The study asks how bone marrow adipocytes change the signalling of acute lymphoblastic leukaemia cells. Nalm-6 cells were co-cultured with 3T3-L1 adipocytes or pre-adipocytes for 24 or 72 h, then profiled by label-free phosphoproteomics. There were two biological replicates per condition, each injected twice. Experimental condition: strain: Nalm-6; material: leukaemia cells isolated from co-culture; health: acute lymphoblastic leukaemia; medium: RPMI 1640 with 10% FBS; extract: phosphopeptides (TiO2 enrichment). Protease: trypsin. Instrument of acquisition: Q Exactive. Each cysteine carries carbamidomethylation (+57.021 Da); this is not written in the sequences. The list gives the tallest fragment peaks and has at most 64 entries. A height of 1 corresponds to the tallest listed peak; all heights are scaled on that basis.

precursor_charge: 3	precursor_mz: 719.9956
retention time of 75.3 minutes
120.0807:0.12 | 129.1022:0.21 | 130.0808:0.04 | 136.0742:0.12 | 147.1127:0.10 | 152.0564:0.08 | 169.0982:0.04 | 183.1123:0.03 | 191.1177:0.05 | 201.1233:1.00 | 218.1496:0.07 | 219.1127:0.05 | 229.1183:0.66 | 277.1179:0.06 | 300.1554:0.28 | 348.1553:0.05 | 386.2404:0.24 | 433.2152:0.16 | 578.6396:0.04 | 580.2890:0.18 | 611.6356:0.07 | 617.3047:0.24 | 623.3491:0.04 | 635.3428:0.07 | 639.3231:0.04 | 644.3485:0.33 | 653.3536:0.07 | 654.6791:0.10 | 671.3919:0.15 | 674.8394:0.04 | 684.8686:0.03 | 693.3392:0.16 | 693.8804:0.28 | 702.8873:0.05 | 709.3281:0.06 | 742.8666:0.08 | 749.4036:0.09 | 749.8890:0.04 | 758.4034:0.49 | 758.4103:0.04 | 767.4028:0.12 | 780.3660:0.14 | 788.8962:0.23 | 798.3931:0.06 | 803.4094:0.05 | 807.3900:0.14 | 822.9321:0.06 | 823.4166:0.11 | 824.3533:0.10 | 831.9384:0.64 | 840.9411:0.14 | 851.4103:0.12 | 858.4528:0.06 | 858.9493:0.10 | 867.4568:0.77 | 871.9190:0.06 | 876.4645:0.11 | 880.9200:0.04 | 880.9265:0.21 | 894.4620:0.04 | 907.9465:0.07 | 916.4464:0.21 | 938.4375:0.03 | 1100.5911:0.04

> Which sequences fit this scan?
DLAFEVPERGS[+79.9663]RPAS[+79.9663]PAAK [99%]

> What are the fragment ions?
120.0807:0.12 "immonium F" | 129.1022:0.21 "y1-H2O" | 130.0808:0.04 "none" | 136.0742:0.12 "none" | 147.1127:0.10 "y1" | 152.0564:0.08 "none" | 169.0982:0.04 "none" | 183.1123:0.03 "none" | 191.1177:0.05 "none" | 201.1233:1.00 "a2" | 218.1496:0.07 "y2" | 219.1127:0.05 "none" | 229.1183:0.66 "b2" | 277.1179:0.06 "none" | 300.1554:0.28 "b3" | 348.1553:0.05 "int(AFE)" | 386.2404:0.24 "y4" | 433.2152:0.16 "none" | 578.6396:0.04 "none" | 580.2890:0.18 "y11-H3PO4^2" | 611.6356:0.07 "none" | 617.3047:0.24 "none" | 623.3491:0.04 "y7-H3PO4" | 635.3428:0.07 "none" | 639.3231:0.04 "none" | 644.3485:0.33 "none" | 653.3536:0.07 "none" | 654.6791:0.10 "none" | 671.3919:0.15 "none" | 674.8394:0.04 "none" | 684.8686:0.03 "none" | 693.3392:0.16 "y13-H3PO4^2" | 693.8804:0.28 "none" | 702.8873:0.05 "none" | 709.3281:0.06 "none" | 742.8666:0.08 "y14-H3PO4^2" | 749.4036:0.09 "none" | 749.8890:0.04 "none" | 758.4034:0.49 "none" | 758.4103:0.04 "none" | 767.4028:0.12 "none" | 780.3660:0.14 "none" | 788.8962:0.23 "none" | 798.3931:0.06 "none" | 803.4094:0.05 "none" | 807.3900:0.14 "y15-H3PO4^2" | 822.9321:0.06 "none" | 823.4166:0.11 "none" | 824.3533:0.10 "none" | 831.9384:0.64 "none" | 840.9411:0.14 "none" | 851.4103:0.12 "none" | 858.4528:0.06 "none" | 858.9493:0.10 "none" | 867.4568:0.77 "none" | 871.9190:0.06 "none" | 876.4645:0.11 "none" | 880.9200:0.04 "none" | 880.9265:0.21 "y16-H3PO4^2" | 894.4620:0.04 "none" | 907.9465:0.07 "none" | 916.4464:0.21 "y17-H3PO4^2" | 938.4375:0.03 "none" | 1100.5911:0.04 "none"

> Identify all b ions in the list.
b2 and b3.

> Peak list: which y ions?
y1, y2 and y4.

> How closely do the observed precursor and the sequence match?
The computed m/z is 719.9958; the error is therefore -0.3 ppm.

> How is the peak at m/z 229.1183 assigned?
Peak at m/z 229.1183, assigned b2: the first 2 residues (DL), charge 1+.